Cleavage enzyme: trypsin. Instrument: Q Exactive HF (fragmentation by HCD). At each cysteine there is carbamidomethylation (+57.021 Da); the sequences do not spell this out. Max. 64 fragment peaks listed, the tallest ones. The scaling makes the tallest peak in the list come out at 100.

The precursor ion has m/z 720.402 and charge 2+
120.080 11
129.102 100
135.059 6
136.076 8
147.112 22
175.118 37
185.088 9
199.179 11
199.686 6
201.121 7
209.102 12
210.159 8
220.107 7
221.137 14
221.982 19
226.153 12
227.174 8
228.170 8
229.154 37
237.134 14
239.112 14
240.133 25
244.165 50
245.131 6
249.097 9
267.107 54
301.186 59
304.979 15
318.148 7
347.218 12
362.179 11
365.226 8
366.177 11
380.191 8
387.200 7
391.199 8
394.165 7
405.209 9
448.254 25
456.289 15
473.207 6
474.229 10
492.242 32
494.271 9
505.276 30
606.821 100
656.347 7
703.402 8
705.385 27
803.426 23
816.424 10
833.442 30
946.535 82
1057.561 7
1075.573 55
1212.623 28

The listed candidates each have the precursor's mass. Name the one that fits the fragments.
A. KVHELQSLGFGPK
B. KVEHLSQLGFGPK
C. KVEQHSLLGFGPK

Candidate A: KVHELQSLGFGPK. Matches among the b and y ions: 15 for A, 12 for B and 9 for C.

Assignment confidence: 99%
Assigned peaks:
m/z 120.080: immonium F
m/z 129.102: y1-18
m/z 147.112: y1
m/z 201.121: internal SL
m/z 210.159: b2-18
m/z 226.153: y2-18
m/z 228.170: b2
m/z 237.134: internal VH
m/z 239.112: internal HE-28
m/z 244.165: y2
m/z 249.097: internal HE-18
m/z 267.107: internal HE
m/z 301.186: y3
m/z 347.218: b3-18
m/z 362.179: internal HEL-18
m/z 365.226: b3
m/z 366.177: internal VHE
m/z 380.191: internal HEL
m/z 405.209: internal SLGF
m/z 448.254: y4
m/z 494.271: b4
m/z 505.276: y5
m/z 606.821: y11^2
m/z 656.347: y12^2
m/z 705.385: y7
m/z 816.424: y8-17
m/z 833.442: y8
m/z 946.535: y9
m/z 1057.561: y10-18
m/z 1075.573: y10
m/z 1212.623: y11